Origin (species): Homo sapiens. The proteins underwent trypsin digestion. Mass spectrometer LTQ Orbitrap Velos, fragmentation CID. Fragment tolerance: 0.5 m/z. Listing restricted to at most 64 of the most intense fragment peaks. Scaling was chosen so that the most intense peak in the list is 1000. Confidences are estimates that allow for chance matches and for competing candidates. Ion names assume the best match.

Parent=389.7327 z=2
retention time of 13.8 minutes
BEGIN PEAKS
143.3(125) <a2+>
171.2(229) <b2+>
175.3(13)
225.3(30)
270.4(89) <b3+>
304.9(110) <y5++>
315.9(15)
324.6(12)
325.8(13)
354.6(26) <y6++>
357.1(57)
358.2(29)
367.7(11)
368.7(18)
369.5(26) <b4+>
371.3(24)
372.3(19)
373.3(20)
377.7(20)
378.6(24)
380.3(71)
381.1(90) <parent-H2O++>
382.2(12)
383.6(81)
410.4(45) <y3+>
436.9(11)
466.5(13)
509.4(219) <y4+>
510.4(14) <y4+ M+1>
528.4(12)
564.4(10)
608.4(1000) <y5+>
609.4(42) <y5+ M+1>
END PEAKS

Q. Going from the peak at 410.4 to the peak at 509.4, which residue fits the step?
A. Here the gap is 99.0, a match for valine (V) with its residue mass of 99.1.

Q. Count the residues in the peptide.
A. Length: 7 residues.

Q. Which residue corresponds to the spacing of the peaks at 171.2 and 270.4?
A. A residue mass of 99.1, that of valine (V), matches the observed gap of 99.2.

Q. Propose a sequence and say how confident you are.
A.
- AVVVC(cam)PK(+6) - fairly confident

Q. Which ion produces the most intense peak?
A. m/z 608.4 is y5+: the last 5 residues (VVCPK), charge 1+.

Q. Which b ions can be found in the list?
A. b2, b3 and b4.